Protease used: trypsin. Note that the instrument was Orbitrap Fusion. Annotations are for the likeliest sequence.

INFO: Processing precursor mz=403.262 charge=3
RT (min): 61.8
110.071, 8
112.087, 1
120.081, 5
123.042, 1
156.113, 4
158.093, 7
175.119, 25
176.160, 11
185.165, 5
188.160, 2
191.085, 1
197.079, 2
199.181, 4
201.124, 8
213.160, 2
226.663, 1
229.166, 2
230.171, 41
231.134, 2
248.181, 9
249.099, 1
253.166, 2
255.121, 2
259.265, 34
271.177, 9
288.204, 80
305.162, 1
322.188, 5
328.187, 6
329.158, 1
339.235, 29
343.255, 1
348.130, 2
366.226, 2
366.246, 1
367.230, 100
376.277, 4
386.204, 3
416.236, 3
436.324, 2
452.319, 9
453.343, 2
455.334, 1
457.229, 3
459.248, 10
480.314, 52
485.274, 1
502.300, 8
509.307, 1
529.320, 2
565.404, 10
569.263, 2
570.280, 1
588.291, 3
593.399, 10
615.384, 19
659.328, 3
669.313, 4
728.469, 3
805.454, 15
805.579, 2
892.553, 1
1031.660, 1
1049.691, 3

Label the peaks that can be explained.
175.119  y1 +R
288.204  y2 +L
502.300  y4 +VD
615.384  y5 +L
728.469  y6 +I
367.230  b1 +[TMT6plex]-H
480.314  b2 +L
593.399  b3 +I
158.093  y1-17
271.177  y2-17
386.204  y3-17
485.274  y4-17
339.235  a1
452.319  a2
565.404  a3
185.165  internal LV-28
213.160  internal LV
328.187  internal LVD
110.071  immonium H
112.087  immonium R-17
230.171  intact tag

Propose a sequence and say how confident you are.
* [TMT6plex]-HLILVDLR (prob. 99%)